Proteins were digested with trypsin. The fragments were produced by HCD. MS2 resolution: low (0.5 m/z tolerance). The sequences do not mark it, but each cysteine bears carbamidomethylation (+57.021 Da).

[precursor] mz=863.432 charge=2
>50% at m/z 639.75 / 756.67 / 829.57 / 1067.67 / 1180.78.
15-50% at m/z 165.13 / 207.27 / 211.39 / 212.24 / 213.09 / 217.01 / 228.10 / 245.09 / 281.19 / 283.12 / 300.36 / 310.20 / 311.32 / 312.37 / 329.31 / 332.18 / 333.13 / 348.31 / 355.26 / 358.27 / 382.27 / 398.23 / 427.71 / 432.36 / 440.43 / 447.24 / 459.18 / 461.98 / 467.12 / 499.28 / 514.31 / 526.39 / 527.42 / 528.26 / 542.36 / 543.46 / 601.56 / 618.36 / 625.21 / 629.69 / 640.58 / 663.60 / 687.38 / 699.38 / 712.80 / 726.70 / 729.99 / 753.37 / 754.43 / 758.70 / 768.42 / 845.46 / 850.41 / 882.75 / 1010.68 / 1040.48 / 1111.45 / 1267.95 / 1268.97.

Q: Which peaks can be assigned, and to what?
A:
- 310.20: y(2)
- 312.37: b(3)
- 459.18: b(4)
- 526.39: y(4)
- 528.26: b(5)-H2O
- 639.75: y(5)
- 640.58: y(5) isotope
- 756.67: y(13)^2
- 768.42: y(6)
- 845.46: b(8)
- 1010.68: y(8)
- 1067.67: y(9)
- 1180.78: y(10)
- 1267.95: y(11)
- 1268.97: y(11) isotope

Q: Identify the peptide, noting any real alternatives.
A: VDPFSIGELEITDYK, 99%

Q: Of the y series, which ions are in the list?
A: y2, y4, y5, y6, y8, y9, y10, y11 and y13.

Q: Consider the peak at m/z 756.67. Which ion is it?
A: m/z 756.67 = y(13)^2; the last 13 residues (PFSIGELEITDYK), charge 2+.

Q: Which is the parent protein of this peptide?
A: Small ribosomal subunit protein bS18 (rpsR, Q9RY50), residues 25 to 39.